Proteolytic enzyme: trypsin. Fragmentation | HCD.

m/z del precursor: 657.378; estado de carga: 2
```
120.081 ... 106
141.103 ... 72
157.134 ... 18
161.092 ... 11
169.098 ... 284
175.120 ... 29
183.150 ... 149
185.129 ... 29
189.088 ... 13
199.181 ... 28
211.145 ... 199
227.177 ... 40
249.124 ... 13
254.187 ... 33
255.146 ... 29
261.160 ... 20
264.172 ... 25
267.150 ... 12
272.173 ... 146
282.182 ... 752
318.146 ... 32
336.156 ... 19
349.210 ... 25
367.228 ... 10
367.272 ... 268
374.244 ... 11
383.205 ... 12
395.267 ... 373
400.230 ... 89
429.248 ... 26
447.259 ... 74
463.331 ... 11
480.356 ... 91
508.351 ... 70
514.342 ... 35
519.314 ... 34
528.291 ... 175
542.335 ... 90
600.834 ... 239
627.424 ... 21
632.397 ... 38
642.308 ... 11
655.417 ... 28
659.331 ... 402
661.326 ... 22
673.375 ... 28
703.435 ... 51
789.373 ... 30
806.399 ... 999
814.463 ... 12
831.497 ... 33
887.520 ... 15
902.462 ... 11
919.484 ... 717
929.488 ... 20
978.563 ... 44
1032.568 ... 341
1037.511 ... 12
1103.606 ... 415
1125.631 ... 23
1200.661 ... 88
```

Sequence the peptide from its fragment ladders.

In neutral form, the 2+ precursor at m/z 657.378 has a mass of 1312.741 Da.

y fragments, read from the C-terminus, starting with one water and one proton (19.018):
y1 175.120: +156.102 = R
y2 272.173: +97.053 = P
y3 400.230: +128.057 = Q
y4 528.291: +128.061 = Q
y5 659.331: +131.040 = M
y6 806.399: +147.068 = F
y7 919.484: +113.085 = L/I
y8 1032.568: +113.084 = L/I
y9 1103.606: +71.038 = A
y10 1200.661: +97.055 = P
Gap from the last y ion to MH+: 113.09 = L/I

From a start of one proton (1.007), the b ions read from the N-terminal end:
b2 211.145: +210.138 = a gap consistent with L/I + P
b3 282.182: +71.037 = A
b4 395.267: +113.085 = L/I
b5 508.351: +113.084 = L/I
b6 655.417: +147.066 = F

Match = LPALLFMQQPR, mass (calc.) = 1312.733 Da. Telling L from I takes more than these masses.

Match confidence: secure, 99%
Annotated peaks:
y6: 806.399
b3: 282.182
y7: 919.484
y9: 1103.606
y5: 659.331
b4: 395.267
y8: 1032.568
int. PA: 169.098
a4: 367.272
y10²⁺: 600.834
b2: 211.145
y4: 528.291
a2: 183.150
y2: 272.173
immonium F: 120.081
a5: 480.356
int. PALLF: 542.335
y3: 400.230
y10: 1200.661
int. PA-CO: 141.103
b5: 508.351
int. LL: 227.177
a3: 254.187
y6-NH3: 789.373
int. AL: 185.129
y2-NH3: 255.146
y1: 175.120
b6: 655.417
int. PALLFM: 673.375
int. LL-CO: 199.181
b3-H2O: 264.172
a6: 627.424
int. LF: 261.160
int. AL-CO: 157.134
y3-NH3: 383.205
y5-NH3: 642.308
int. LLF: 374.244
y7-NH3: 902.462